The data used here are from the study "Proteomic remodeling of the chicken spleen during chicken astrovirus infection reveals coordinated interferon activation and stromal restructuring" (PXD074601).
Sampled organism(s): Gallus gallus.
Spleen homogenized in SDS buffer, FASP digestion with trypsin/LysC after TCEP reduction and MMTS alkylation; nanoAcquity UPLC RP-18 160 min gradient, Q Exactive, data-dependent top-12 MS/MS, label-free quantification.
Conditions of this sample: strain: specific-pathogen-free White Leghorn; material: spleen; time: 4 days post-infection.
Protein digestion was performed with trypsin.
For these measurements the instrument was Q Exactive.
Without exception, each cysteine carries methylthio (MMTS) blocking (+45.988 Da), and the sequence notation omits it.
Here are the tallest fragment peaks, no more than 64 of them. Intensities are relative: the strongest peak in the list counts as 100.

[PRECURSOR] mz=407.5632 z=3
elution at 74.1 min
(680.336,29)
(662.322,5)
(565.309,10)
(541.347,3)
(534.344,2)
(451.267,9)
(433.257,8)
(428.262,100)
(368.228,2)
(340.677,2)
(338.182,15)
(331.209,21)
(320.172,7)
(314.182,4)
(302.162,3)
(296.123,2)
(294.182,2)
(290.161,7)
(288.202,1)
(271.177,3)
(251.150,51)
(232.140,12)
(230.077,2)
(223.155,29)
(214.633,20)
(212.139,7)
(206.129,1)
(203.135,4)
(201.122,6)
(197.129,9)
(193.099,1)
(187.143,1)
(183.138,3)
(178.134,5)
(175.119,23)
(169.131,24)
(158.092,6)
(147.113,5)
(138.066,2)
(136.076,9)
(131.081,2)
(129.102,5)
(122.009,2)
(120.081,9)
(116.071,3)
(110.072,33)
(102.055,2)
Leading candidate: HLSINDLPVGR
Match confidence: 99%
Modifications: none
Formula: C53H89N17O16
Calculated mass: 1219.6673 Da
Precursor error: +0.4 ppm
From protein: Thioredoxin-dependent peroxide reductase, mitochondrial (PRDX3, A0A8V0XEE4)
Protein positions: 227-237
Species: Gallus gallus
Stretches of unproven order: H1-L2
Identified fragments: imm. H at 110.072; y1-NH3 at 158.092; y1 at 175.119; int. PV at 197.129; int. LS at 201.122; y4(2+) at 214.633; a2 at 223.155; int. ND at 230.077; y2 at 232.140; b2 at 251.150; y5(2+) at 271.177; y3-NH3 at 314.182; b3-H2O at 320.172; y3 at 331.209; b3 at 338.182; y4 at 428.262; b4-H2O at 433.257; b4 at 451.267; y5 at 541.347; b5 at 565.309; b6-H2O at 662.322; b6 at 680.336